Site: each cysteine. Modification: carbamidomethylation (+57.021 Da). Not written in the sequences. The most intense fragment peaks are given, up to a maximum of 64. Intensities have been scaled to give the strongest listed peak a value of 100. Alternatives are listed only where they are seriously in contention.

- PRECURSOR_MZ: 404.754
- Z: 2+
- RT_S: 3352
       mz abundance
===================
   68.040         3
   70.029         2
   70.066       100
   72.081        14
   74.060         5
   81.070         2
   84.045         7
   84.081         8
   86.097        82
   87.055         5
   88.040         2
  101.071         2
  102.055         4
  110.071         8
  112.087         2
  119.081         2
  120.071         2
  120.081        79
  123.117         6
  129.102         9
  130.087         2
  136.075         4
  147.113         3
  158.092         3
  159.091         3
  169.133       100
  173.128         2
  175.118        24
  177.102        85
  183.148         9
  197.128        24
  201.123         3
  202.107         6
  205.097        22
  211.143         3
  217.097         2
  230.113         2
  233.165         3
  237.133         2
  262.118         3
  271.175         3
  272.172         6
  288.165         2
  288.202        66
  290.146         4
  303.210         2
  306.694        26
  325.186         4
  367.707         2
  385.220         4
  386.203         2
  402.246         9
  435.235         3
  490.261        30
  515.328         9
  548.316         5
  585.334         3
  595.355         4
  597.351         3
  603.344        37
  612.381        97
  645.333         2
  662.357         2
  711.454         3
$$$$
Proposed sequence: PVPINLR
Assignment confidence: 99%
Runners-up: none in contention
PTMs: none
Chemical formula: C37H65N11O9
Theoretical neutral mass: 807.4967 Da
Intensity explained: 60%
Bond coverage: 6 of 6
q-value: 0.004
Order not shown by the fragments: none
Peak labels: 70.066 -> immonium P, 72.081 -> immonium V, 86.097 -> immonium L/I, 87.055 -> immonium N, 112.087 -> immonium R-NH3, 158.092 -> y(1)-NH3, 169.133 -> a(2), 175.118 -> y(1), 183.148 -> int PI-CO, 197.128 -> b(2), 211.143 -> int PI, 271.175 -> y(2)-NH3, 288.202 -> y(2), 306.694 -> y(5) 2+, 325.186 -> int PIN, 385.220 -> y(3)-NH3, 402.246 -> y(3), 515.328 -> y(4), 595.355 -> y(5)-NH3, 612.381 -> y(5), 711.454 -> y(6)

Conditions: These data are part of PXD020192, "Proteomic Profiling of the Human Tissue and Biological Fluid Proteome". organism=Homo sapiens. Sample details: material: frontal cortex; clinical group: normal. The peptides result from digestion with trypsin. Acquisition: HCD on Q Exactive HF.